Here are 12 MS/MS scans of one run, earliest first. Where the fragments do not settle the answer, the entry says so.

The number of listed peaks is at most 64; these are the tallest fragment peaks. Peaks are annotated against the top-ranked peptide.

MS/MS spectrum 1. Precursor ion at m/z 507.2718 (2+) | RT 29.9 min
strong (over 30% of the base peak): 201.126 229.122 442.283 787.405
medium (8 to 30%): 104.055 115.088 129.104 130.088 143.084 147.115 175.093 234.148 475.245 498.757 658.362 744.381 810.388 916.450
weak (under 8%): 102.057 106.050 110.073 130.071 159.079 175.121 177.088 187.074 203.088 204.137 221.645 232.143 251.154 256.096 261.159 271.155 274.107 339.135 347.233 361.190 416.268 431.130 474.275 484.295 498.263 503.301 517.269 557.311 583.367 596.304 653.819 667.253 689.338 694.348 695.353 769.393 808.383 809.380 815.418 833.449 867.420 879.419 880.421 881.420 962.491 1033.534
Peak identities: y1+ +K = 147.115 | y2+ +G = 204.137 | y3+ +G = 261.159 | b8+ = 867.420 | y1-H2O+ = 129.104 | y1-NH3+ = 130.088 | prec-H2O++ = 498.263 | prec-NH3++ = 498.757
ID: RFFNTSGGK, probable, 90%
PTMs: none
Chemical formula: C45H68N14O13
Likely co-fragmented peptide: VEETDPGIR (2+, m/z 508.26): y1+ = 175.121 | b2+ = 229.122 | y4+ = 442.283 | y5+ = 557.311 | y6+ = 658.362 | y7+ = 787.405 | y8+ = 916.450

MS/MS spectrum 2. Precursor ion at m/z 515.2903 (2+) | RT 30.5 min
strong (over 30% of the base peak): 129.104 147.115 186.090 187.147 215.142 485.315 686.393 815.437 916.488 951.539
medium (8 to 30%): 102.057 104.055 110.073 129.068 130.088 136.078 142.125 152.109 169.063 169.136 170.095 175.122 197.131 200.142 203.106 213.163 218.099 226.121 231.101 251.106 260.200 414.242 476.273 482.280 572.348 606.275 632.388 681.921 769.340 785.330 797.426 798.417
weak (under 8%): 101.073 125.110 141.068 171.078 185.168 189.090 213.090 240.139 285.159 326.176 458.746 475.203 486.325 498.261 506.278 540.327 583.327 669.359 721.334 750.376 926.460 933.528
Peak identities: y1+ +K = 147.115 | y2+ +L = 260.200 | y4+ +PQ = 485.315 | y5+ +S = 572.348 | y6+ +N = 686.393 | y7+ +E = 815.437 | y8+ +T = 916.488 | y8++ = 458.746 | b2+ +LT = 215.142 | y1-H2O+ = 129.104 | y1-NH3+ = 130.088 | y7-H2O+ = 797.426 | y7-NH3+ = 798.417 | b2-H2O+ = 197.131 | b3-H2O+ = 326.176 | a2+ = 187.147 | internal-TE-CO = 203.106 | internal-TE-H2O = 213.090 | internal-PQ = 226.121 | internal-TE = 231.101 | immonium Q = 101.073 | immonium E = 102.057
ID: LTENSPQLK, secure, 99%
PTMs: none
Chemical formula: C44H76N12O16

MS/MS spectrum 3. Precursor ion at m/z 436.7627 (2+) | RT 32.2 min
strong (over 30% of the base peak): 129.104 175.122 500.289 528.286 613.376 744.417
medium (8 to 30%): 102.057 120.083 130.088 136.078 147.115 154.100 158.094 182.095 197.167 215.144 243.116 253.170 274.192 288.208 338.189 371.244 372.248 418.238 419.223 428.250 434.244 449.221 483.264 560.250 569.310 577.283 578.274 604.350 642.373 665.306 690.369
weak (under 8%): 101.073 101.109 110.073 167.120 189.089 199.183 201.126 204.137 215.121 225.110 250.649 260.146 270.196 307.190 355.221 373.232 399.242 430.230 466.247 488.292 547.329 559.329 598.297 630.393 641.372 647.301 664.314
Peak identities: y1+ +R = 175.122 | y2+ +V = 274.192 | y4+ +PE = 500.289 | y4++ = 250.649 | y5+ +L = 613.376 | y5++ = 307.190 | y6+ +M = 744.417 | b2+ +KM = 260.146 | b3+ +L = 373.232 | y1-NH3+ = 158.094 | y4-NH3+ = 483.264 | b3-H2O+ = 355.221 | a1+ = 101.109 | prec-NH3++ = 428.250 | immonium E = 102.057
ID: KMLPEVR, secure, 99%
PTMs: none
Chemical formula: C38H69N11O10S

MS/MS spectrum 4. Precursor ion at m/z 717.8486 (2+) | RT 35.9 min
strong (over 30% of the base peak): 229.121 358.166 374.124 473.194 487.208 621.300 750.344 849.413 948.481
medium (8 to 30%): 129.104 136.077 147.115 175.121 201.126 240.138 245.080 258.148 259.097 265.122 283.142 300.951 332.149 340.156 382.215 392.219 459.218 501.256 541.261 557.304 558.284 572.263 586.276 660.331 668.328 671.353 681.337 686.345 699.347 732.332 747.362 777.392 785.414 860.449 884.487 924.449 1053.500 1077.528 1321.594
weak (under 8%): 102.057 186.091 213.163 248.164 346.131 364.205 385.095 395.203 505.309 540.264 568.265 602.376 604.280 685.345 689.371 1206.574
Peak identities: y1+ +K = 147.115 | y2+ +T = 248.164 | y3+ +M[Oxidation] = 395.203 | y5+ +PE = 621.300 | y6+ +E = 750.344 | y7+ +V = 849.413 | y8+ +V = 948.481 | y9+ +E = 1077.528 | y10+ +E = 1206.574 | y11+ +D = 1321.594 | b2+ +ID = 229.121 | b3+ +E = 358.166 | b4+ +E = 487.208 | b5+ +V = 586.276 | b6+ +V = 685.345 | y1-H2O+ = 129.104 | y5-CH4SO+ = 557.304 | y5-NH3+ = 604.280 | y6-CH4SO+ = 686.345 | y6-H2O+ = 732.332 | y7-CH4SO+ = 785.414 | y8-CH4SO+ = 884.487 | b3-H2O+ = 340.156 | b5-H2O+ = 568.265 | a2+ = 201.126 | a4+ = 459.218 | a5+ = 558.284 | internal-DE = 245.080 | internal-EE = 259.097 | internal-DEE = 374.124 | internal-DEEV = 473.194 | immonium E = 102.057
ID: IDEEVVEPEM[Oxidation]TK, secure, 99%
PTMs: oxidation on M10
Chemical formula: C60H99N13O25S

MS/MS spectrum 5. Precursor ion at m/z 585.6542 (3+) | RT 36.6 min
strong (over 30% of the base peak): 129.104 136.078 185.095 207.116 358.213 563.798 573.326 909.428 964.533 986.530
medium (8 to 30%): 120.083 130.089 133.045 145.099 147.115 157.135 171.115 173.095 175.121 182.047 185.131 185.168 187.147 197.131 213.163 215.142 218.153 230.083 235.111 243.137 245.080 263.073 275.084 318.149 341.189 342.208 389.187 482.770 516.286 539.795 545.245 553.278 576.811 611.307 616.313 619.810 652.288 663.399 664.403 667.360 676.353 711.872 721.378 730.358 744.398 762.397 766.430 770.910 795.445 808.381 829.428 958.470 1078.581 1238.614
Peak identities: y1+ +K = 147.115 | y6+ = 721.378 | y14++ = 770.910 | b2+ +LT = 215.142 | y1-NH3+ = 130.089 | y14-NH3++ = 762.397 | b2-H2O+ = 197.131 | a2+ = 187.147
ID: LTVAVNNQGHQVM[Oxidation]VTK, uncertain, 60%

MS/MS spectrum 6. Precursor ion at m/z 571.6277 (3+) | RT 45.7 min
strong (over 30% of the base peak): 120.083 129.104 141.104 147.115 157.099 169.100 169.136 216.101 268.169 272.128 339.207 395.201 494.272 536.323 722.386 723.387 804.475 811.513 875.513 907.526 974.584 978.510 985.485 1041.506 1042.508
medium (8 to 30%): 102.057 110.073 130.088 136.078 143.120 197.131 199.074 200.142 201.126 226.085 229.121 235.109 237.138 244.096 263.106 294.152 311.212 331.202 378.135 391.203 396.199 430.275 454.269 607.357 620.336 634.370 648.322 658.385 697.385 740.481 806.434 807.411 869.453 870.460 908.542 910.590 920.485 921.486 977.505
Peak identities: y1+ +K = 147.115 | y5+ = 697.385 | y7+ +PL = 907.526 | y7++ = 454.269 | b2+ +NE = 244.096 | y1-H2O+ = 129.104 | y1-NH3+ = 130.088 | b2-H2O+ = 226.085 | a2+ = 216.101 | immonium E = 102.057 | immonium H = 110.073
ID: NESTM[Oxidation]QVPLHNWLK, probable, 90%
PTMs: oxidation on M5
Chemical formula: C75H117N21O23S

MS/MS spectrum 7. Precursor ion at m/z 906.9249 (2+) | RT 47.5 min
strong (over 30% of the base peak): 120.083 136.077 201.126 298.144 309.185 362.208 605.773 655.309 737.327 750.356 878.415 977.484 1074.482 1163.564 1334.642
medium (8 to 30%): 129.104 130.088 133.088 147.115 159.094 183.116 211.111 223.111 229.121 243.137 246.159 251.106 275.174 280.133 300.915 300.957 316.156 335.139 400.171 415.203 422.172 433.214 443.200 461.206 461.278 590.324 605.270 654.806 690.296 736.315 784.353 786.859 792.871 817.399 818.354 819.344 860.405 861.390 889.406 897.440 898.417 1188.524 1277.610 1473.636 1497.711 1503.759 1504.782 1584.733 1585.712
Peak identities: y1+ +K = 147.115 | y2+ +Q = 275.174 | y3+ +S = 362.208 | y4+ +V = 461.278 | y5+ +E = 590.324 | y6+ +C[Carbamidomethyl] = 750.356 | y7+ +Q = 878.415 | y8+ +V = 977.484 | y9+ +W = 1163.564 | y10+ +N = 1277.610 | y11+ +G = 1334.642 | y12+ +Y = 1497.711 | y13+ +S = 1584.733 | y13++ = 792.871 | b2+ +EV = 229.121 | b3+ +S = 316.156 | y1-H2O+ = 129.104 | y1-NH3+ = 130.088 | y7-H2O+ = 860.405 | y7-NH3+ = 861.390 | y13-NH3++ = 784.353 | b2-H2O+ = 211.111 | b3-H2O+ = 298.144 | b4-H2O+ = 461.206 | b7-H2O+ = 818.354 | b7-NH3+ = 819.344 | a2+ = 201.126 | prec-NH3++ = 898.417 | internal-SY-CO = 223.111 | internal-SY = 251.106 | internal-YGN = 335.139 | internal-SYGN = 422.172 | immonium Y = 136.077 | immonium W = 159.094
ID: EVSYGNWVQC[Carbamidomethyl]EVSQK, secure, 99%
PTMs: carbamidomethylation on C10
Chemical formula: C78H117N21O27S

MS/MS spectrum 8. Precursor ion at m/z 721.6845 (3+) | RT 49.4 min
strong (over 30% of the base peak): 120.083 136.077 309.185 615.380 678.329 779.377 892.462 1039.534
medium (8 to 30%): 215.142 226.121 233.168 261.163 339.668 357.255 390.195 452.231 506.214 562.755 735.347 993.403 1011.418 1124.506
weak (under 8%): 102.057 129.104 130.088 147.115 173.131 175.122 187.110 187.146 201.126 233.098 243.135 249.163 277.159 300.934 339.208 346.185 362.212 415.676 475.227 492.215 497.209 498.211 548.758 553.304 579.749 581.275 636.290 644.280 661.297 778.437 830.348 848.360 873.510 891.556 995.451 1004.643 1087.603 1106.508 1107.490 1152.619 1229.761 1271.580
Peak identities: y1+ +R = 175.122 | y3+ +YN = 452.231 | y4+ +E = 581.275 | y5+ +P = 678.329 | y5++ = 339.668 | y6+ +T = 779.377 | y6++ = 390.195 | y7+ +I = 892.462 | y8+ +F = 1039.534 | y9+ +I = 1152.619 | b7+ = 848.360 | b8+ +Y = 1011.418 | b8++ = 506.214 | b9+ +I = 1124.506 | b9++ = 562.755 | b10+ +F = 1271.580 | b10++ = 636.290 | y5-NH3+ = 661.297 | b5-H2O+ = 644.280 | b7-H2O+ = 830.348 | b7-H2O++ = 415.676 | b8-H2O+ = 993.403 | b8-H2O++ = 497.209 | a1+ = 102.057 | internal-IT-CO = 187.146 | internal-IT = 215.142 | internal-IF-CO = 233.168 | internal-YI-CO = 249.163 | internal-IF = 261.163 | internal-YI = 277.159 | internal-FIT = 362.212 | immonium F = 120.083 | immonium Y = 136.077
ID: EM[Oxidation]KEQDAYIFITPEYNR, secure, 99%
PTMs: oxidation on M2
Chemical formula: C96H143N23O32S
Likely co-fragmented peptide: DVPQLVQHGLPLK (2+, m/z 722.43): y1+ = 147.115 | y3+ = 357.255 | b5+ = 553.304 | y8+ = 891.556 | y9+ = 1004.643 | b10+ = 1087.603

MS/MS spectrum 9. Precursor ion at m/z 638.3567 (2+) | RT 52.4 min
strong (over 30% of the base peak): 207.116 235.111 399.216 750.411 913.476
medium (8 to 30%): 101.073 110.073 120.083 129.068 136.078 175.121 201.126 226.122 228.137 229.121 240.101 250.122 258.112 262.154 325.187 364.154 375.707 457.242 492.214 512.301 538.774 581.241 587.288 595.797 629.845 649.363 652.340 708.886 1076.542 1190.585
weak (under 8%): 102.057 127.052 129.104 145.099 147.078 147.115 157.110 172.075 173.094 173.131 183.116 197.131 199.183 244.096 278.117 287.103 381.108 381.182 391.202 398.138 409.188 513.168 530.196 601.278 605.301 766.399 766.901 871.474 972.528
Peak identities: y1+ +R = 175.121 | y8+ = 972.528 | b7+ = 871.474 | prec-NH3++ = 629.845 | immonium F = 120.083
ID: RFPEVLEMVR, probable, 90%
PTMs: none
Chemical formula: C57H94N16O15S

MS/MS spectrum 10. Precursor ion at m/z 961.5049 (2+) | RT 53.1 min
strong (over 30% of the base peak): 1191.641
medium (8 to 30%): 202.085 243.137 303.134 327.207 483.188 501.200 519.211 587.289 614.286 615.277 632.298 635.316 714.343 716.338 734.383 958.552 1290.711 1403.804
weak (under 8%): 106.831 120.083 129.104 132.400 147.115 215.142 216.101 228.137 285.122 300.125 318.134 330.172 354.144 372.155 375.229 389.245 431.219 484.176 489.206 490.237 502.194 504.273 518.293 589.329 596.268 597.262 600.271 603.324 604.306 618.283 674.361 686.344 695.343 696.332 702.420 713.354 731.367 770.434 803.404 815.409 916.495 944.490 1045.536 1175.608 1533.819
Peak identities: y1+ +K = 147.115 | y3+ +LE = 389.245 | y4+ +E = 518.293 | y5+ +A = 589.329 | y10+ = 1191.641 | y11+ +V = 1290.711 | y12+ +I = 1403.804 | b2+ +SN = 202.085 | b3+ +T = 303.134 | b5+ +SE = 519.211 | b6+ +I = 632.298 | b7+ +V = 731.367 | y1-H2O+ = 129.104 | b3-H2O+ = 285.122 | b4-H2O+ = 372.155 | b5-H2O+ = 501.200 | b6-H2O+ = 614.286 | b7-H2O+ = 713.354 | b7-NH3+ = 714.343 | a6+ = 604.306 | internal-EI-CO = 215.142 | internal-NT = 216.101 | internal-EI = 243.137 | internal-TSE-H2O = 300.125 | internal-TSE = 318.134 | internal-SEI = 330.172 | internal-TSEI = 431.219 | internal-PTYQ = 490.237 | internal-PTYQI = 603.324 | internal-PTYQIA = 674.361
ID: SNTSEIVPTYQIAELEK, secure, 99%
PTMs: none
Chemical formula: C84H136N20O31

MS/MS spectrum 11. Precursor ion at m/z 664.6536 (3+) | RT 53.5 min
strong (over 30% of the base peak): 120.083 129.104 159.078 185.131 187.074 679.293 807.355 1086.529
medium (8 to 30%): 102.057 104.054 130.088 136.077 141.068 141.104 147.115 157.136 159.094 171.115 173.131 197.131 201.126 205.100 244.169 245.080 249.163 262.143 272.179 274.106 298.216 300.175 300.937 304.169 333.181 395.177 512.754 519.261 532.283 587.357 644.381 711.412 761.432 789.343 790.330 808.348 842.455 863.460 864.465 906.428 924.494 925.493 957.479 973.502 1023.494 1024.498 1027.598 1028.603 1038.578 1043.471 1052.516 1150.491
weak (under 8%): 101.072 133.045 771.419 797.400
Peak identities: y1+ +K = 147.115 | y2+ +D = 262.143 | y3+ +A = 333.181 | y4+ +W = 519.261 | y5+ +C[Carbamidomethyl] = 679.293 | y6+ +Q = 807.355 | y7+ +V = 906.428 | y9+ +DE = 1150.491 | b2+ +GE = 187.074 | b3+ +S = 274.106 | b7+ = 711.412 | b8+ +M = 842.455 | b9+ +D = 957.479 | b10+ +E = 1086.529 | y1-H2O+ = 129.104 | y1-NH3+ = 130.088 | y6-H2O+ = 789.343 | y6-NH3+ = 790.330 | y6-H2O++ = 395.177 | a2+ = 159.078 | immonium Q = 101.072 | immonium E = 102.057 | immonium M = 104.054 | immonium C(cam) = 133.045 | immonium W = 159.094
ID: GESLKPVMDEVQC[Carbamidomethyl]WADK, secure, 99%
PTMs: carbamidomethylation on C13
Chemical formula: C85H134N22O29S2

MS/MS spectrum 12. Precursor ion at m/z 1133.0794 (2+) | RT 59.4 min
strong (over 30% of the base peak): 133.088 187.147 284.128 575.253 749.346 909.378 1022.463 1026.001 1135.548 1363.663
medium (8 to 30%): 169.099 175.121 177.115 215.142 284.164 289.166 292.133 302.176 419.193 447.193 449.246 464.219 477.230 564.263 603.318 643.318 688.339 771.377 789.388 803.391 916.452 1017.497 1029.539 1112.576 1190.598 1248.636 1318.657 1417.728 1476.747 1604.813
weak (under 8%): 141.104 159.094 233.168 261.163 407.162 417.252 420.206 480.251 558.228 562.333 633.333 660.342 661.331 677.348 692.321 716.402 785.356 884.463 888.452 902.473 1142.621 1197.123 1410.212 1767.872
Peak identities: y1+ +R = 175.121 | y2+ +N = 289.166 | y3+ +M = 420.206 | y4+ +G = 477.230 | y5+ +S = 564.263 | y6+ +Q = 692.321 | y7+ +G = 749.346 | y8+ +C[Carbamidomethyl] = 909.378 | y9+ +L = 1022.463 | y10+ +I = 1135.548 | y11+ +L = 1248.636 | y12+ +D = 1363.663 | y13+ +I = 1476.747 | y14+ +Q = 1604.813 | y15+ +Y = 1767.872 | y18++ +PAD = 1026.001 | b2+ +TL = 215.142 | b6+ = 661.331 | b7+ +Q = 789.388 | b8+ +I = 902.473 | b9+ +D = 1017.497 | b5-H2O+ = 480.251 | b6-H2O+ = 643.318 | b7-H2O+ = 771.377 | b8-H2O+ = 884.463 | b10-H2O+ = 1112.576 | a2+ = 187.147 | a6+ = 633.333 | internal-PA-CO = 141.104 | internal-PA = 169.099 | internal-PAD = 284.128 | internal-YQ = 292.133 | internal-DYQ = 407.162 | internal-PADY = 447.193 | internal-PADYQ = 575.253 | internal-PADYQI = 688.339
ID: TLPADYQIDLILC[Carbamidomethyl]GQSGMNR, probable, 90%
PTMs: carbamidomethylation on C13
Chemical formula: C96H157N27O32S2

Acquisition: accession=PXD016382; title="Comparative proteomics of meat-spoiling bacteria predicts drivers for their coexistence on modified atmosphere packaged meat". Recorded for this sample: material: bacterial cells; medium: meat simulation medium; time: exponential growth phase. Protein digestion was performed with trypsin. For these measurements the instrument was Q Exactive HF-X and fragmentation was done by HCD.